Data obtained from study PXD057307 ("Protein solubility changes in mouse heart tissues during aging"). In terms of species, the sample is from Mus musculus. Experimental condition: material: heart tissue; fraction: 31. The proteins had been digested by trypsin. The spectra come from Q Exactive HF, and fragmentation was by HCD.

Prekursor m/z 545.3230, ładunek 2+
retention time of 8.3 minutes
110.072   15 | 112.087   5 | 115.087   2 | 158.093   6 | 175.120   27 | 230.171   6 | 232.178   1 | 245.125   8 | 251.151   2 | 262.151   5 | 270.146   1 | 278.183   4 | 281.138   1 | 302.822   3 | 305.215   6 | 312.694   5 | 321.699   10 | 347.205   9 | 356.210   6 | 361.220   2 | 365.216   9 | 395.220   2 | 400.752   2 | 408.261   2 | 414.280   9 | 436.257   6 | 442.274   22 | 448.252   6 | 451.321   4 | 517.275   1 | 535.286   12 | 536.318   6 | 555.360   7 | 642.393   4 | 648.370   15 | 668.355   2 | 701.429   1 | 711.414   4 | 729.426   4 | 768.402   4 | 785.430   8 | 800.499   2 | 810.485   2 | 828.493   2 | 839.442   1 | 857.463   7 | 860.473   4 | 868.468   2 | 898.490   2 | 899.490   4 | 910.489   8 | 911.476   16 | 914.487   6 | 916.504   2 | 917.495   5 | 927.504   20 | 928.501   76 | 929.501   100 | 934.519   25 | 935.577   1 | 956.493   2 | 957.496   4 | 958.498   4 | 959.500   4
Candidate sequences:
1) (+304.21)-HLSSVSR, confident, 99%
Modified residues: a TMTpro tag on the N-terminus
Mass error: +4.7 ppm
From protein: Cytochrome b-c1 complex subunit 1, mitochondrial (Uqcrc1, Q9CZ13)
Ions assigned:
immonium H: 110.072
immonium R-NH3: 112.087
y1-NH3: 158.093
y1: 175.120
y2-NH3: 245.125
y2: 262.151
cleaved tag: 305.215
b4-H2O^2+: 356.210
y3: 361.220
b4^2+: 365.216
a1: 414.280
b1: 442.274
y4: 448.252
y5-H2O: 517.275
y5: 535.286
parent-H2O^2+: 536.318
b2: 555.360
b3: 642.393
y6: 648.370
a4: 701.429
b4-H2O: 711.414
b4: 729.426
a5: 800.499
b5-H2O: 810.485
b5: 828.493